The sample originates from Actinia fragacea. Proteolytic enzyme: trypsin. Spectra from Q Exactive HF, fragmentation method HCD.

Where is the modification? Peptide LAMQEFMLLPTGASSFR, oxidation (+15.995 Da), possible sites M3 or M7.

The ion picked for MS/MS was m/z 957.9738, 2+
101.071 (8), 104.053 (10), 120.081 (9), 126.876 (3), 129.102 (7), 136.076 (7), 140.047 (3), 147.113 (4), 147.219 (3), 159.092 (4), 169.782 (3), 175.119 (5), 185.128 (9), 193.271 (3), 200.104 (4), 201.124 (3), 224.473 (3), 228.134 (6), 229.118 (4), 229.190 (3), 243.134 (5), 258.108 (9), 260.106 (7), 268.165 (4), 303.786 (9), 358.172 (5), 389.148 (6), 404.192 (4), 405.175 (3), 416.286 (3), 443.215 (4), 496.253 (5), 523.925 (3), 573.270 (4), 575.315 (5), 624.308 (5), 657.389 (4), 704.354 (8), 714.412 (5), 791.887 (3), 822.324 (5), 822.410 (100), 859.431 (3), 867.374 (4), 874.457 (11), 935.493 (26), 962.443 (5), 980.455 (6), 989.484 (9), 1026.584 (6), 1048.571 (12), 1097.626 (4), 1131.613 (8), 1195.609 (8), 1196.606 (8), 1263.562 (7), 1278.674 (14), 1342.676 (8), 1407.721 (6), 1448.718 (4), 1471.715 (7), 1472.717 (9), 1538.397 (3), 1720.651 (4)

Modification site M7, peptide LAMQEFM[Oxidation]LLPTGASSFR. Modification at M7 explains y11 at 1195.609, y12 at 1342.676 and y13 at 1471.715; modification at M3 does not.

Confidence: 90%
What each peak is: Q immonium (101.071), M immonium (104.053), F immonium (120.081), y1 (175.119), b2 (185.128), internal QE (258.108), internal MQ (260.106), internal MQE (389.148), internal QEF (405.175), y4 (496.253), b5 (573.270), y6 (624.308), y14-NH3(2+) (791.887), y8 (822.410), b7 (867.374), y9 (935.493), b8-H2O (962.443), b8 (980.455), y10 (1048.571), y11-CH4SO (1131.613), y11 (1195.609), y11 isotope (1196.606), y12-CH4SO (1278.674), y12 (1342.676), y13-CH4SO (1407.721), y13 (1471.715), y13 isotope (1472.717)